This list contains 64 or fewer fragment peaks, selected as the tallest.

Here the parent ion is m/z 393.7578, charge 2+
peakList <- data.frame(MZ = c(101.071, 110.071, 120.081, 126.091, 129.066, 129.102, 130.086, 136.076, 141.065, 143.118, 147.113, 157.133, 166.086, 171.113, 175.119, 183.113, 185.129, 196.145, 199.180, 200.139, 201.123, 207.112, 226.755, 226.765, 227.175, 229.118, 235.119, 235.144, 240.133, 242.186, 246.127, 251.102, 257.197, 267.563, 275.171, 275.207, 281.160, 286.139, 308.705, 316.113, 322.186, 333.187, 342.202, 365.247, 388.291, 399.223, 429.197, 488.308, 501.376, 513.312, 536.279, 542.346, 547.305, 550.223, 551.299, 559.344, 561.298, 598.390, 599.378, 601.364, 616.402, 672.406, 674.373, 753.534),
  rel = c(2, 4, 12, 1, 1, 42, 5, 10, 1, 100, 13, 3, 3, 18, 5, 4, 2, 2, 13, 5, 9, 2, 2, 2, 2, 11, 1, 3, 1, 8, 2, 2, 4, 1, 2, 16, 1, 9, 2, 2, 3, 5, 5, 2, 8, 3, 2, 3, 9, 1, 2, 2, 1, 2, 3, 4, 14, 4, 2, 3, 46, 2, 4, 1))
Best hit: GIDLLKK, probability 90% / GLDLLKK, probability 5%
Leucine and isoleucine cannot be told apart here.
Modifications: none
Elemental formula: C36H67N9O10
Monoisotopic mass: 785.5011 Da
Error: -0.1 ppm
Matched intensity: 71%
Bonds covered: 6 of 6
Order taken from the database: none
Matched peaks (top candidate):
147.11 → y1
275.21 → y2
388.29 → y3
501.38 → y4
616.40 → y5
308.71 → y5(2+)
365.25 → y6(2+)
171.11 → b2
286.14 → b3
399.22 → b4
129.10 → y1-H2O
130.09 → y1-NH3
257.20 → y2-H2O
598.39 → y5-H2O
599.38 → y5-NH3
143.12 → a2
199.18 → LL-CO internal
201.12 → ID-CO internal
227.18 → LL internal
229.12 → ID internal
242.19 → LK internal
342.20 → IDL internal

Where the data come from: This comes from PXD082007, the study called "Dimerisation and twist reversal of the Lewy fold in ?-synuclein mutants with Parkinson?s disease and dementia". Taxon: Homo sapiens. The sample: material: brain; extract: sarkosyl-insoluble fraction; clinical group: Parkinson's disease; method: label-free LC-MS/MS, Q Exactive Plus. Enzymatic digestion was performed using trypsin. Fragmentation used: HCD.